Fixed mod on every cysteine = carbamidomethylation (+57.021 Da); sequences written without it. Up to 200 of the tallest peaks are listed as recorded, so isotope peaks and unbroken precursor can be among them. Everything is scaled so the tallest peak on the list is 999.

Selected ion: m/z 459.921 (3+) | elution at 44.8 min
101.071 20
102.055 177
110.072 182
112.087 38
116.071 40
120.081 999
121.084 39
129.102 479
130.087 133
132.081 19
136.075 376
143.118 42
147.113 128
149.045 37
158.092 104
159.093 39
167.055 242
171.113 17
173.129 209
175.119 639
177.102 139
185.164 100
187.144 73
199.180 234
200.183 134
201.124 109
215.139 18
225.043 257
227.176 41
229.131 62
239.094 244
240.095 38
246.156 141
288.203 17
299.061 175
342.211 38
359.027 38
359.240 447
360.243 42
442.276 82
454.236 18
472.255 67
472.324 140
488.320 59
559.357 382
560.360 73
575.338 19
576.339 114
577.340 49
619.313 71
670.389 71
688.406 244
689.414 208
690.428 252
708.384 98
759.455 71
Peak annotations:
| m/z | ion |
|---|---|
| 101.071 | immonium Q |
| 102.055 | immonium E |
| 112.087 | immonium R-NH3 |
| 120.081 | b2-H2O++ |
| 158.092 | y1-NH3 |
| 173.129 | internal-SI-CO |
| 175.119 | y1 |
| 199.180 | internal-IL-CO |
| 201.124 | internal-SI |
| 227.176 | internal-IL |
| 229.131 | y2-NH3 |
| 246.156 | y2 |
| 342.211 | y3-NH3 |
| 359.240 | y3 |
| 360.243 | y3 M+1 |
| 472.255 | b4 |
| 472.324 | y4 |
| 559.357 | y5 |
| 560.360 | y5 M+1 |
| 670.389 | y6-H2O |
| 688.406 | y6 |
| 689.414 | y6 M+1 |
Proposed sequence: KQQSFAESILAR
P(correct): 99%
Lower-ranked matches: none
Elemental formula: C60H100N18O19; Monoisotopic mass: 1376.7412 Da; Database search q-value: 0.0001; From protein: Glycerol-3-phosphate acyltransferase 9 (GPAT9, Q8GWG0); Position in protein: 361-372

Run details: The sample was taken from Arabidopsis thaliana. The peptides result from digestion with trypsin. Acquired on Q Exactive.